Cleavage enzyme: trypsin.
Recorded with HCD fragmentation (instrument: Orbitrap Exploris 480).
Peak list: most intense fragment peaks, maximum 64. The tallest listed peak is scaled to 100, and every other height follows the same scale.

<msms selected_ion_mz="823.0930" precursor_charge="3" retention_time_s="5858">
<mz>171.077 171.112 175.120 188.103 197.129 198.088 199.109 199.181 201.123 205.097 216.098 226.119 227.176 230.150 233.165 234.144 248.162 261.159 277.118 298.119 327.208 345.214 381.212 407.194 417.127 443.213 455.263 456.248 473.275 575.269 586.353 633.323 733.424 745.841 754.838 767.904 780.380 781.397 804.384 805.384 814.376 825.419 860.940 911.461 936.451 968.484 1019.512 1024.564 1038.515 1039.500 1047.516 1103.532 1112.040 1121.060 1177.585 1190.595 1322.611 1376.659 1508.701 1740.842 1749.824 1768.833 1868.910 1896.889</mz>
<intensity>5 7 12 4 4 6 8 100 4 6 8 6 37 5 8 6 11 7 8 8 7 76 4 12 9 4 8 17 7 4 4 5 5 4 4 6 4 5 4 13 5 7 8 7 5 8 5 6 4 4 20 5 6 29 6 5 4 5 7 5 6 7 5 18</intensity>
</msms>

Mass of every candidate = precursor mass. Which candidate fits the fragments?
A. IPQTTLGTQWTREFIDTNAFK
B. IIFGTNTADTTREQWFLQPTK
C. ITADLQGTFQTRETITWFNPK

Answer B: IIFGTNTADTTREQWFLQPTK. Ion types: b and y; matched: 1 for A, 14 for B and 1 for C.

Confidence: 99%
Fragment ions: y2 248.162 | y3 345.214 | y4 473.275 | y5 586.353 | y6 733.424 | y12²⁺ 767.904 | y13²⁺ 825.419 | y14²⁺ 860.940 | y15²⁺ 911.461 | y16²⁺ 968.484 | y18²⁺ 1047.516 | y19²⁺ 1121.060 | y20²⁺ 1177.585 | b2 227.176 | y2-H2O 230.150 | y4-H2O 455.263 | y4-NH3 456.248 | y18-H2O²⁺ 1038.515 | y19-H2O²⁺ 1112.040 | a2 199.181 | internal-PT-CO 171.112 | internal-TN-CO 188.103 | internal-TN-H2O 198.088 | internal-PT 199.109 | internal-FG 205.097 | internal-TN 216.098 | internal-QP 226.119 | internal-IF-CO 233.165 | internal-IF 261.159